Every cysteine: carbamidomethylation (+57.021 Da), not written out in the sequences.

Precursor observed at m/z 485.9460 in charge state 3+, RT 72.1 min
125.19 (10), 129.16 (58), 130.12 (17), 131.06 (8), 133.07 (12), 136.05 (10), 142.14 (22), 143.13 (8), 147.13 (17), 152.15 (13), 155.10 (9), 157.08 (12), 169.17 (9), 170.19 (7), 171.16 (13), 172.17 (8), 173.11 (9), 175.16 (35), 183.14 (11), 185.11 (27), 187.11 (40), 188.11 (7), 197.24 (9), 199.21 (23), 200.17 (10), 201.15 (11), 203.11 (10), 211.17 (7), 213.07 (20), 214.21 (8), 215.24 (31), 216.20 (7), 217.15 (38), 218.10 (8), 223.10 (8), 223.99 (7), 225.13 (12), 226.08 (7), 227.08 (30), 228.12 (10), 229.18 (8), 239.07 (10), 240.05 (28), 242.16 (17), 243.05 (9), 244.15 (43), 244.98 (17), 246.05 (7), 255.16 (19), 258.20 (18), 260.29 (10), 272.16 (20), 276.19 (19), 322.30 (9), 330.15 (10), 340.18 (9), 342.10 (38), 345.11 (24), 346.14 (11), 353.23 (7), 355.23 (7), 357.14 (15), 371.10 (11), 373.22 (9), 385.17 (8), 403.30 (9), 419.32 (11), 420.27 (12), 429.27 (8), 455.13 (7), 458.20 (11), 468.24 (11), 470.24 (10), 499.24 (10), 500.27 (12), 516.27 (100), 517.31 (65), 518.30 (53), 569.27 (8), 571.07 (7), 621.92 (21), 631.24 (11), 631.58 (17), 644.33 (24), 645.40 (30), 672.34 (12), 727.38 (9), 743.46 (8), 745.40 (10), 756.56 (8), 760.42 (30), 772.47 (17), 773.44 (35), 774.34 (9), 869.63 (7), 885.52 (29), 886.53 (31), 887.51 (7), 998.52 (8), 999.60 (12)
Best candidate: LTDQLLQKPPFR
How sure: 0.98
Next best: nothing close
Mass error: -5.7 ppm | Share of listed intensity explained: 22% | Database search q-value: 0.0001 | Protein: TRAF3-interacting protein 1 (AB1Y20_009380, A0AB34K6D4) | Residues: 27-38 | Taxon: Prymnesium parvum | Measured neutral mass: 1454.816 Da
Interpreted peaks: 157.08 -> y1-H2O, 175.16 -> y1, 187.11 -> a2, 215.24 -> b2, 322.30 -> y2, 330.15 -> b3, 419.32 -> y3, 458.20 -> b4, 499.24 -> y4-NH3, 500.27 -> y8^2+, 516.27 -> y4, 644.33 -> y5, 672.34 -> y11^2+, 772.47 -> y6, 885.52 -> y7, 998.52 -> y8

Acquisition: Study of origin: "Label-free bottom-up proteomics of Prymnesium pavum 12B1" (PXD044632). Source organism: Prymnesium parvum. Experimental condition: strain: 12B1; material: lyophilized cell pellet; extract: tryptic peptides (urea/SDS lysate). The peptides come from proteins digested with trypsin. Peptides were fragmented with HCD and the spectra were recorded on Orbitrap Fusion. Fragment masses are of low resolution, good to about 0.5 m/z.